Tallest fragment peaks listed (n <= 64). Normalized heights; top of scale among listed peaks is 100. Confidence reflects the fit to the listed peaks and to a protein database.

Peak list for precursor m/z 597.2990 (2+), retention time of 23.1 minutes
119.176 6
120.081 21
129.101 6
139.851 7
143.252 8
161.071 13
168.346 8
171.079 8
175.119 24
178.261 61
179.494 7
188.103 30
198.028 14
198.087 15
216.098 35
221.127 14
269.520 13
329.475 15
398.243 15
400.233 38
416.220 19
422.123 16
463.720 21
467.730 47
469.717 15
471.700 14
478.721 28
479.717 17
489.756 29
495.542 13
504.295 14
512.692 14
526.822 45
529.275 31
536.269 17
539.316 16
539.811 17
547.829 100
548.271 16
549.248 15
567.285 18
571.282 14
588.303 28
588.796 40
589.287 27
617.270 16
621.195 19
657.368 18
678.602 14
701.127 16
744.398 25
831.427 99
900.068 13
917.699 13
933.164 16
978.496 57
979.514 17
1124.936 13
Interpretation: NTFSSKEPQR
Assignment confidence: 0.99
Mods: none
Chemical formula: C50H80N16O18
Mass error: -0.2 ppm
Cleavages seen: 7 of 9
Precursor neutral mass: 1192.583 Da
Peak annotations: 175.119 (y1); 400.233 (y3); 529.275 (y4); 657.368 (y5); 744.398 (y6); 831.427 (y7); 416.220 (y7++); 978.496 (y8); 489.756 (y8++); 216.098 (b2); 198.087 (b2-H2O); 188.103 (a2); 588.303 (prec-H2O++); 588.796 (prec-NH3++); 120.081 (immonium F)

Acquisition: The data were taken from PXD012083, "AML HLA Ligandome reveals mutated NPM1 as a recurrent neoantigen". This sample is of Homo sapiens origin. The sample: clinical group: acute myeloid leukemia; extract: HLA-bound peptides (immunoprecipitation). Keep in mind that nobody digested this sample with a protease before measuring it. The method of fragmentation was HCD.